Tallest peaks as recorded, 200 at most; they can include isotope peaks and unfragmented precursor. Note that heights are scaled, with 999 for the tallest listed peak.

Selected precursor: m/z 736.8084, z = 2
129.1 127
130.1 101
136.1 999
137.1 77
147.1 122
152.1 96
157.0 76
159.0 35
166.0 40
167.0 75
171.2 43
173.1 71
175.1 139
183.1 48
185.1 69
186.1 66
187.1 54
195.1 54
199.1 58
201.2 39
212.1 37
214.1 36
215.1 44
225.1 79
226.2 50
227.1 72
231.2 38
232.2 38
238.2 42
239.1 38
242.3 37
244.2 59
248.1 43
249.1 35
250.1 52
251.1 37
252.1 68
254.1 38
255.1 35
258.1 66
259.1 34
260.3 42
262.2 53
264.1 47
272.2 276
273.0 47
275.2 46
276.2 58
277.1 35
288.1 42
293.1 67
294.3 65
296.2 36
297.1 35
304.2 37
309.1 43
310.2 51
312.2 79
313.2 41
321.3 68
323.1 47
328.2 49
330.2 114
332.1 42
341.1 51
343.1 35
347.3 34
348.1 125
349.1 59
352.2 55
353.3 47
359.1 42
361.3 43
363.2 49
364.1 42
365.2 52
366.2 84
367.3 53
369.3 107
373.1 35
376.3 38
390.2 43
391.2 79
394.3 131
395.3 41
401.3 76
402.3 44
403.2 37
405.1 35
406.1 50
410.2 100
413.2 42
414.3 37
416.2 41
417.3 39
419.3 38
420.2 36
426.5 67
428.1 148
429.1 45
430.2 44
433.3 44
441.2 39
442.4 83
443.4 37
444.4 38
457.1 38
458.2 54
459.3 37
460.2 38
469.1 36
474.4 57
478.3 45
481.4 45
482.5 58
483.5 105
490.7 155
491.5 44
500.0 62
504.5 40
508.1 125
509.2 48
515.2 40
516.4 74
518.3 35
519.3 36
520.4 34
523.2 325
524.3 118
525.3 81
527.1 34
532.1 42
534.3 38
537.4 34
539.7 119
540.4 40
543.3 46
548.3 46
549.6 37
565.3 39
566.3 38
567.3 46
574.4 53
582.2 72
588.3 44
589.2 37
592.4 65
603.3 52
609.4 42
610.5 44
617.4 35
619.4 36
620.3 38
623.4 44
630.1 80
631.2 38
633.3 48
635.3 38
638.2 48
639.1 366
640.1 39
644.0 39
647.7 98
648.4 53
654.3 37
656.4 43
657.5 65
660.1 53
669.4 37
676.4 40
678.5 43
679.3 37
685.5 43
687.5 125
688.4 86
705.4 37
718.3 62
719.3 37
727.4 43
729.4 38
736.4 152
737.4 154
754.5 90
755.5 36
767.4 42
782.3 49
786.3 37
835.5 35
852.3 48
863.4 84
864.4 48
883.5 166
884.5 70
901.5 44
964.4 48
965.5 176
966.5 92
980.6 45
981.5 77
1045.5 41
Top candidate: GGLS[+79.9663]PPGHS[+79.9663]PGPPR
ID confidence: 0.99
Modified residues: phosphorylation on S4 and phosphorylation on S9
Chemical formula: C57H91N19O23P2
Cleavages seen: 5 of 13
Source protein: Potassium/sodium hyperpolarization-activated cyclic nucleotide-gated channel 4 (Hcn4, O70507)
Protein positions: 1023-1036
Taxon: Mus musculus
Precursor neutral mass: 1471.602 Da
Fragment assignments: 175.1 = y1 | 272.2 = y2 | 369.3 = y3 | 394.3 = b5-H3PO4 | 523.2 = y5 | 524.3 = y5 isotope | 539.7 = y10 2+ | 548.3 = b7-H3PO4 | 592.4 = y6-H3PO4 | 729.4 = y7-H3PO4 | 883.5 = y9-H3PO4

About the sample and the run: Source species: Mus musculus. Which instrument? Orbitrap Fusion Lumos. Fragment masses are of low resolution, good to about 0.5 m/z.